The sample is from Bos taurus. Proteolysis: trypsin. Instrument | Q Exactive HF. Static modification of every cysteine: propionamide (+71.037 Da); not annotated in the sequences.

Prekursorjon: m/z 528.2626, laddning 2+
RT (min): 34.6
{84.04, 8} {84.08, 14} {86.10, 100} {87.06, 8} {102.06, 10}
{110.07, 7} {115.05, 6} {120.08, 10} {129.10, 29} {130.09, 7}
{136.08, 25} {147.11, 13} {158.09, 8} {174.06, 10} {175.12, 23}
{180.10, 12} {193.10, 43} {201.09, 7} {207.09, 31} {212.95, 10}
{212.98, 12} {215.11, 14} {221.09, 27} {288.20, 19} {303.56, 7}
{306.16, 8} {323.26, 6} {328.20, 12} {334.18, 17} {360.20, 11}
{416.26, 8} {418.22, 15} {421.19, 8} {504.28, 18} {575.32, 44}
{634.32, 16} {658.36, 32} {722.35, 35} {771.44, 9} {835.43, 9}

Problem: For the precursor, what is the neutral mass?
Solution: (m/z − 1.00728) × 2 = 1054.511 Da.

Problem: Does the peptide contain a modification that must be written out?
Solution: Yes, the peptide bears oxidation on M4.

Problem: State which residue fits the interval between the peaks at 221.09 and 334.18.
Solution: Between the peaks lies a gap of 113.09, matching leucine or isoleucine (L/I), for which the residue mass is 113.08.

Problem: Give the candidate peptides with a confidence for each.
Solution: GYIM[Oxidation]ASELR
ID confidence: 0.99

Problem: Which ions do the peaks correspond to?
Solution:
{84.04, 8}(E-H2O immonium) {84.08, 14}(unknown) {86.10, 100}(L/I immonium) {87.06, 8}(unknown) {102.06, 10}(E immonium)
{110.07, 7}(unknown) {115.05, 6}(unknown) {120.08, 10}(unknown) {129.10, 29}(unknown) {130.09, 7}(unknown)
{136.08, 25}(Y immonium) {147.11, 13}(unknown) {158.09, 8}(y_1-NH3) {174.06, 10}(unknown) {175.12, 23}(y_1)
{180.10, 12}(unknown) {193.10, 43}(a_2) {201.09, 7}(unknown) {207.09, 31}(unknown) {212.95, 10}(unknown)
{212.98, 12}(unknown) {215.11, 14}(unknown) {221.09, 27}(b_2) {288.20, 19}(y_2) {303.56, 7}(unknown)
{306.16, 8}(unknown) {323.26, 6}(unknown) {328.20, 12}(unknown) {334.18, 17}(b_3) {360.20, 11}(unknown)
{416.26, 8}(unknown) {418.22, 15}(y_7²⁺) {421.19, 8}(unknown) {504.28, 18}(y_4) {575.32, 44}(y_5)
{634.32, 16}(unknown) {658.36, 32}(y_6-CH4SO) {722.35, 35}(y_6) {771.44, 9}(y_7-CH4SO) {835.43, 9}(y_7)

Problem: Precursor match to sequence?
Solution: Theoretical m/z = 528.2631, thus error = -1.0 ppm.